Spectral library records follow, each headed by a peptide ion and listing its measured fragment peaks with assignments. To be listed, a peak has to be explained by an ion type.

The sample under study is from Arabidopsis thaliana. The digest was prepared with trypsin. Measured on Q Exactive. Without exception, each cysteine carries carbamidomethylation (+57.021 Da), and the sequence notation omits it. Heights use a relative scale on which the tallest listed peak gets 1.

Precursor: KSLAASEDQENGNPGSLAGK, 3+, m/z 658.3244
    mz 147.113, abundance 0.184, annotation y1
    mz 155.081, abundance 0.013, annotation int. PG
    mz 159.076, abundance 0.028, annotation int. AS
    mz 173.128, abundance 0.241, annotation int. SL-CO
    mz 199.108, abundance 0.076, annotation b2-NH3
    mz 201.122, abundance 0.154, annotation int. SL
    mz 204.135, abundance 0.188, annotation y2
    mz 224.103, abundance 0.065, annotation int. PGS-H2O
    mz 242.113, abundance 0.156, annotation int. PGS
    mz 244.092, abundance 0.088, annotation int. DQ
    mz 275.172, abundance 0.249, annotation y3
    mz 315.185, abundance 0.085, annotation y7++
    mz 388.258, abundance 0.013, annotation y4
    mz 400.254, abundance 0.101, annotation b4
    mz 426.235, abundance 0.090, annotation int. PGSLA
    mz 471.292, abundance 0.264, annotation b5
    mz 475.290, abundance 0.104, annotation y5
    mz 532.307, abundance 0.209, annotation y6
    mz 558.324, abundance 0.091, annotation b6
    mz 629.362, abundance 1.000, annotation y7
    mz 687.372, abundance 0.096, annotation b7
    mz 743.411, abundance 0.027, annotation y8
    mz 800.430, abundance 0.092, annotation y9
    mz 802.393, abundance 0.288, annotation b8
    mz 914.465, abundance 0.187, annotation y10
    mz 930.451, abundance 0.108, annotation b9
Posterior probability: 0.99

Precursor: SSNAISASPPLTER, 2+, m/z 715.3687
    mz 102.055, abundance 0.017, annotation imm E
    mz 158.092, abundance 0.115, annotation y1-NH3
    mz 175.119, abundance 0.322, annotation y1
    mz 183.113, abundance 0.030, annotation int. IS-H2O
    mz 186.088, abundance 0.093, annotation int. NA
    mz 201.123, abundance 0.029, annotation int. IS
    mz 202.082, abundance 0.031, annotation int. SN
    mz 271.104, abundance 0.054, annotation b3-H2O
    mz 273.119, abundance 0.052, annotation int. SNA
    mz 289.114, abundance 0.277, annotation b3
    mz 299.170, abundance 0.030, annotation int. NAI
    mz 332.156, abundance 0.095, annotation a4
    mz 342.140, abundance 0.055, annotation b4-H2O
    mz 343.124, abundance 0.049, annotation b4-NH3
    mz 360.151, abundance 0.521, annotation b4
    mz 386.206, abundance 0.015, annotation int. SNAI
    mz 695.374, abundance 0.131, annotation y6-NH3
    mz 712.399, abundance 0.459, annotation y6
    mz 799.431, abundance 0.338, annotation y7
    mz 870.467, abundance 0.239, annotation y8
    mz 939.484, abundance 0.029, annotation y9-H2O
    mz 957.499, abundance 1.000, annotation y9
    mz 1070.588, abundance 0.214, annotation y10
Posterior probability: 0.99